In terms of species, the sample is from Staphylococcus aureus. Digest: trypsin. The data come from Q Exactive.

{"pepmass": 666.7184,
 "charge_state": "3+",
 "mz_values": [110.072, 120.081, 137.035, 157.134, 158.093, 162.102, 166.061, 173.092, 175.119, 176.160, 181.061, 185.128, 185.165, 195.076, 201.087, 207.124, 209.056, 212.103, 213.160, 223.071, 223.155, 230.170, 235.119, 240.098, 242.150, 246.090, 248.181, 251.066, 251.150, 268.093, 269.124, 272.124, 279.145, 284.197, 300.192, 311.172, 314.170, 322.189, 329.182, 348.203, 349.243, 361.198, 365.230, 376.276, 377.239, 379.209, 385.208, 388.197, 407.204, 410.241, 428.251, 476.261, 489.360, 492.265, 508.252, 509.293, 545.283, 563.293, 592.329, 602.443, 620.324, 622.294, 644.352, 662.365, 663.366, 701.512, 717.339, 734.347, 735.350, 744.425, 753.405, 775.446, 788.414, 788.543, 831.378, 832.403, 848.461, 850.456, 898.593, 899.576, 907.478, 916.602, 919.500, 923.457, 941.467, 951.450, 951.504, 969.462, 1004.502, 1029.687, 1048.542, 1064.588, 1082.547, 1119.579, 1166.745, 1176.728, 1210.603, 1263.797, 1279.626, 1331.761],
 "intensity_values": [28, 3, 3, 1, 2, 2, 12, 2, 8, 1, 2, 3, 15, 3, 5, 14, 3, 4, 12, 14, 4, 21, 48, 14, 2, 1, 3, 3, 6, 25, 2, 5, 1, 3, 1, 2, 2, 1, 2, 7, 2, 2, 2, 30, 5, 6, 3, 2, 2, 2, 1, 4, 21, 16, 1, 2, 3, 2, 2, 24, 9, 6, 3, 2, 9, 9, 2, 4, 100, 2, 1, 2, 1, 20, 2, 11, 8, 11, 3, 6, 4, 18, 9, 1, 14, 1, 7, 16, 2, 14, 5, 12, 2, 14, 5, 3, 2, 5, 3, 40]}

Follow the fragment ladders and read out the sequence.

At charge 3+, a precursor m/z of 666.7184 gives a neutral mass of 1997.133 Da.

y series, reading in from the C-terminus, initial value water plus a proton (19.018):
y1 376.276: +357.258 = K(+229.16)
y2 489.360: +113.084 = L/I
y3 602.443: +113.083 = L/I
y4 701.512: +99.069 = V
y5 788.543: +87.031 = S
y6 916.602: +128.059 = Q
y7 1029.687: +113.085 = L/I
y8 1166.745: +137.058 = H
y9 1263.797: +97.052 = P
End of the y ladder to MH+: 734.34 = a gap that this step does not resolve

Reading from the N-terminal end, the b series starts at a proton (1.007):
b1 377.239: +376.232 = F with the terminal +229.16
b2 492.265: +115.026 = D
b3 620.324: +128.059 = Q
b4 735.350: +115.026 = D
b5 832.403: +97.053 = P
b6 969.462: +137.059 = H
b7 1082.547: +113.085 = L/I
b8 1210.603: +128.056 = Q

Assigned peptide [TMT6plex]-FDQDPHLQSVLIK[TMT6plex], theoretical mass 1997.135 Da. The mass differences alone cannot distinguish L from I.

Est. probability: 99%
Matched peaks:
mz,ion
110.072,imm(H)
120.081,imm(F)
185.165,int VL-CO
207.124,int PH-CO
213.160,int VL
223.155,int HL-CO
230.170,whole tag
235.119,int PH
242.150,int LQ
251.150,int HL
300.192,int SVL
311.172,int LQS-H2O
329.182,int LQS
348.203,int PHL
349.243,a1
376.276,y1
377.239,b1
379.209,int HLQ
428.251,int LQSV
476.261,int PHLQ
489.360,y2
492.265,b2
563.293,int PHLQS
592.329,a3
602.443,y3
620.324,b3
662.365,int PHLQSV
701.512,y4
717.339,b4-H2O
735.350,b4
788.543,y5
832.403,b5
898.593,y6-H2O
899.576,y6-NH3
916.602,y6
941.467,a6
951.450,b6-H2O
969.462,b6
1029.687,y7
1082.547,b7
1166.745,y8
1210.603,b8
1263.797,y9
1279.626,b9-H2O